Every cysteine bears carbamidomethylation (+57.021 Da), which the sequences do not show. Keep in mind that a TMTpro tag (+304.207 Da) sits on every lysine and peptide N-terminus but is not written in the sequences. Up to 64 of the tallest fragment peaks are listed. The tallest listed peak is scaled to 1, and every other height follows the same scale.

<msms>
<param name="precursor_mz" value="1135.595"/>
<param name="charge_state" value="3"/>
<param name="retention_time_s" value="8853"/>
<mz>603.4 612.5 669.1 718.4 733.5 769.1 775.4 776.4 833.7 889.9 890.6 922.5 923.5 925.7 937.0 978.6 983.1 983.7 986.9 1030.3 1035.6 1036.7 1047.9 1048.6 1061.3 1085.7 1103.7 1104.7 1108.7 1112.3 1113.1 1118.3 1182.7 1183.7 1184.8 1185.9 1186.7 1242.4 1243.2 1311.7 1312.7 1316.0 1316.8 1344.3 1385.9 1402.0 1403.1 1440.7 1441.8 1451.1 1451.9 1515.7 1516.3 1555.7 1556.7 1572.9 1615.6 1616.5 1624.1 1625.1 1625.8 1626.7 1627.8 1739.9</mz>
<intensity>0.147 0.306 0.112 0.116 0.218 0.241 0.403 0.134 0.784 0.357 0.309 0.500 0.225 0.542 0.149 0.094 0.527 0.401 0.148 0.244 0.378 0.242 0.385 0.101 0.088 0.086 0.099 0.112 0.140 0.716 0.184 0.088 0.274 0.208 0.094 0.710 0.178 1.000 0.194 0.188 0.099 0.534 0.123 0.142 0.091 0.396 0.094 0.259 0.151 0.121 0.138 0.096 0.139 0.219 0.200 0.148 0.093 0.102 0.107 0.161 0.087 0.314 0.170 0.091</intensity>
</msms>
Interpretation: EKLEDLEAELADEEFLFGDVELSR - secure, 99%
Calculated monoisotopic mass: 3403.7532 Da
Bonds covered: 18 of 23
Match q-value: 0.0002
Measured neutral mass: 3403.763 Da
Residues the ladder does not order: E1-E4, L22-R24
Fragment ions:
* 603.4 = y5
* 612.5 = b5^2+
* 669.1 = b6^2+
* 718.4 = y6
* 733.5 = b7^2+
* 769.1 = b8^2+
* 775.4 = y7
* 776.4 = y7 13C
* 833.7 = b9^2+
* 889.9 = b10^2+
* 922.5 = y8
* 923.5 = y8 13C
* 925.7 = b11^2+
* 983.1 = b12^2+
* 1035.6 = y9
* 1036.7 = y9 13C
* 1047.9 = b13^2+
* 1108.7 = b4
* 1112.3 = b14^2+
* 1182.7 = y10
* 1183.7 = y10 13C
* 1185.9 = b15^2+
* 1242.4 = b16^2+
* 1311.7 = y11
* 1312.7 = y11 13C
* 1316.0 = b17^2+
* 1344.3 = b18^2+
* 1402.0 = b19^2+
* 1440.7 = y12
* 1441.8 = y12 13C
* 1451.1 = b20^2+
* 1515.7 = b21^2+
* 1555.7 = y13
* 1556.7 = y13 13C
* 1626.7 = y14
* 1627.8 = y14 13C
* 1739.9 = y15

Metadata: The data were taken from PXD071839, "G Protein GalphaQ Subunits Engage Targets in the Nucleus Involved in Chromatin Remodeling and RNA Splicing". The biological source of the sample is Homo sapiens. Proteins were subjected to digestion with trypsin. For these measurements the instrument was Orbitrap Fusion and fragmentation was done by CID. MS2 resolution: low (0.5 m/z tolerance).